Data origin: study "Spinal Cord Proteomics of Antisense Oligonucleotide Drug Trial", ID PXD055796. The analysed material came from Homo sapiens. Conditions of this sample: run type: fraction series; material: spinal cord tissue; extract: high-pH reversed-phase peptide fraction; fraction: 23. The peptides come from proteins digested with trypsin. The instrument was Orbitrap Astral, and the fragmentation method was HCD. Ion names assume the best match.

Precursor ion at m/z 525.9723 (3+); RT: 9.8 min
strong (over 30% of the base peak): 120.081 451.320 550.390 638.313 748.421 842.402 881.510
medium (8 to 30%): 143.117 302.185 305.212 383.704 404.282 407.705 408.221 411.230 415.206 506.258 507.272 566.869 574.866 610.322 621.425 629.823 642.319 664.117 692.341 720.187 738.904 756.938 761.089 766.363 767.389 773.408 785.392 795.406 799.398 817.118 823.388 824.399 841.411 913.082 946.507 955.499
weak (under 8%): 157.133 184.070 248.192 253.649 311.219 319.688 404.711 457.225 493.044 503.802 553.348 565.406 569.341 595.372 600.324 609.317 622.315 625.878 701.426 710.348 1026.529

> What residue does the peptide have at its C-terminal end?
Lysine, K.

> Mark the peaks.
y1 +K(+304.21) 451.320, y2 +V 550.390, y3 +A 621.425, y3^2+ 311.219, b2 +(+304.21)-DS 507.272, b3 +M 638.313, b4 +F 785.392, b5 +G 842.402, b6 +I 955.499, b7 +A 1026.529, b5-18 824.399, a3 610.322, imm. F 120.081, intact tag 305.212

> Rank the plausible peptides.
{"(+304.21)-DSMFGIAVK(+304.21)": "very strong"}

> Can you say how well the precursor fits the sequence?
Expected m/z 525.9735; deviation -2.3 ppm.

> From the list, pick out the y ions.
y1, y2 and y3.

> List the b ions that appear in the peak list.
b2, b3, b4, b5, b6 and b7.

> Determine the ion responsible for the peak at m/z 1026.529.
That peak, m/z 1026.529, is b7: the first 7 residues (DSMFGIA), charge 1+.